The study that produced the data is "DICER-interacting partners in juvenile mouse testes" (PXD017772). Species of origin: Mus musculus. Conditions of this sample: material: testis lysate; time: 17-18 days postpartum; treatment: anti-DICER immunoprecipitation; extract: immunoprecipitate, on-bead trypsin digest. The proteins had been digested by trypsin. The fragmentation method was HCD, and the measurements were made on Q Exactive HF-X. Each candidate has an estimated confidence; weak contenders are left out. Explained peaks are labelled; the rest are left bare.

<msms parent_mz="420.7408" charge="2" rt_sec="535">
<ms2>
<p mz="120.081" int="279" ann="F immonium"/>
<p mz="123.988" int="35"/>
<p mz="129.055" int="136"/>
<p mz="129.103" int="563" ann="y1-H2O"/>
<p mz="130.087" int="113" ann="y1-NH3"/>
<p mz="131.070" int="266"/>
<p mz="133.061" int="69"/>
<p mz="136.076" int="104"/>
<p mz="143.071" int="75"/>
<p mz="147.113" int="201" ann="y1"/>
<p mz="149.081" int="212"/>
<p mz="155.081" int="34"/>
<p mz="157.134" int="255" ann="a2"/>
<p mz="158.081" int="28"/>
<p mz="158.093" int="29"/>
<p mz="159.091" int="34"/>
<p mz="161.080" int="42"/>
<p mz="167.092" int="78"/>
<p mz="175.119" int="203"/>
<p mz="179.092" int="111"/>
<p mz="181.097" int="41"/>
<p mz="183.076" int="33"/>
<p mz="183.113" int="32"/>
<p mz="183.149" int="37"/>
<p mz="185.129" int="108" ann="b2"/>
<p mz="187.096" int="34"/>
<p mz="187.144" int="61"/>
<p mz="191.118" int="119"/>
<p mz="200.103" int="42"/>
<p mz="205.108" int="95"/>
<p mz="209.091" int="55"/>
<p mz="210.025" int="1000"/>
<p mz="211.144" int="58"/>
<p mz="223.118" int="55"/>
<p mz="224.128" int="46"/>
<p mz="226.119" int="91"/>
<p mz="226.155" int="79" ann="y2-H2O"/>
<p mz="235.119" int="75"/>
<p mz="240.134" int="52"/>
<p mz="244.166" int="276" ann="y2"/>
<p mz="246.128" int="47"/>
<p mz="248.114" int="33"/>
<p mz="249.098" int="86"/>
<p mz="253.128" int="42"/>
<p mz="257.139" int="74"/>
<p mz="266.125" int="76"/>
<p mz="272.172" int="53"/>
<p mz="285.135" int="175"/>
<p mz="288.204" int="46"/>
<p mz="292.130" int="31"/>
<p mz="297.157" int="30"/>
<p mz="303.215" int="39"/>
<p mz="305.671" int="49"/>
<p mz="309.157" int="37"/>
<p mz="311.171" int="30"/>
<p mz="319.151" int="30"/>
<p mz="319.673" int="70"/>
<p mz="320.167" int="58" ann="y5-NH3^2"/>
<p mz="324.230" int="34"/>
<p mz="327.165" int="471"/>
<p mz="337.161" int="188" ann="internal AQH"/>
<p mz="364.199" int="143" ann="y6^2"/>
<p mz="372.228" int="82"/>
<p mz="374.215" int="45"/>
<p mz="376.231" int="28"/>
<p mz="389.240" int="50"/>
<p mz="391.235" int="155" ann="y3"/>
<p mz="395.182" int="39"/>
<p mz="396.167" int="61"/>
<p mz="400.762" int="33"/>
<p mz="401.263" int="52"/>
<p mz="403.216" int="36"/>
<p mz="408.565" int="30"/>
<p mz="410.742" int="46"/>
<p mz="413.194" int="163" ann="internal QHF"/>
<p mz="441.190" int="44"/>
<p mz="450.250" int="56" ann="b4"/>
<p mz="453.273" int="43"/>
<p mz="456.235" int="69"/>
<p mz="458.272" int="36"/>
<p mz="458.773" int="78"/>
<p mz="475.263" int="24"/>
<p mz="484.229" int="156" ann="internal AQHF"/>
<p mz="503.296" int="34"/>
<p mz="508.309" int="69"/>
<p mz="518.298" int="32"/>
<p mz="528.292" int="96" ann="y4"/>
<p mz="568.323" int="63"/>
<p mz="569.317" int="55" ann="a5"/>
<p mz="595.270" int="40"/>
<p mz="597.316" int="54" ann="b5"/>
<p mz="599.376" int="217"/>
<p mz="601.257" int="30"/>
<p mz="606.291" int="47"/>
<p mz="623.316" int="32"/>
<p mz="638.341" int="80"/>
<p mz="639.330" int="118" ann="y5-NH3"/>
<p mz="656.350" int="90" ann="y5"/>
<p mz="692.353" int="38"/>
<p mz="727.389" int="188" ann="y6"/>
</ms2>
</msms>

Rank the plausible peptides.
  LAQHFPK - very strong, 99%